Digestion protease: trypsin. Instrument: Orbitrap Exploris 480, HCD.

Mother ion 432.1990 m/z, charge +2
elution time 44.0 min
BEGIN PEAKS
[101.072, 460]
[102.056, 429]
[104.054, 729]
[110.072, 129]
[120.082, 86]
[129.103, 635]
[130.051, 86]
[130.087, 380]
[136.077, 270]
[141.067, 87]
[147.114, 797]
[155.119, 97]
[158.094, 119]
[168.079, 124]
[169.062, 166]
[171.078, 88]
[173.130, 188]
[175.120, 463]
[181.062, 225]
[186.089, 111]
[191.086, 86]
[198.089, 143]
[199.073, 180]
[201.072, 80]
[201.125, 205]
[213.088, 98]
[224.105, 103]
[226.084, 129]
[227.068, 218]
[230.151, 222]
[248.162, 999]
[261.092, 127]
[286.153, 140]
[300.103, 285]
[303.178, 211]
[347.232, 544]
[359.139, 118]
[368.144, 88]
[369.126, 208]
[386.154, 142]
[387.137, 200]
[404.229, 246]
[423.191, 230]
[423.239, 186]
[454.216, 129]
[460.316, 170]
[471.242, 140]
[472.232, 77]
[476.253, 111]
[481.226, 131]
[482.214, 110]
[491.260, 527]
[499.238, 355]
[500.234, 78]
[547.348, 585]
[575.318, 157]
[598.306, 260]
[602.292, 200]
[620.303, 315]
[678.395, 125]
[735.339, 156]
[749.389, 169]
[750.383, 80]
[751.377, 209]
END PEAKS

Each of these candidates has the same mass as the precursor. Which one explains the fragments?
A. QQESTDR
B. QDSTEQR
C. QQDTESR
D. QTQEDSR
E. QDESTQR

Result: E, QDESTQR.

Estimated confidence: 0.99
Peaks accounted for:
491.260: y4
175.120: y1
101.072: a1
102.056: imm E
620.303: y5
404.229: y3
423.191: precursor-H2O++
227.068: b2-NH3
303.178: y2
602.292: y5-H2O
735.339: y6
286.153: y2-NH3
226.084: b2-H2O
158.094: y1-NH3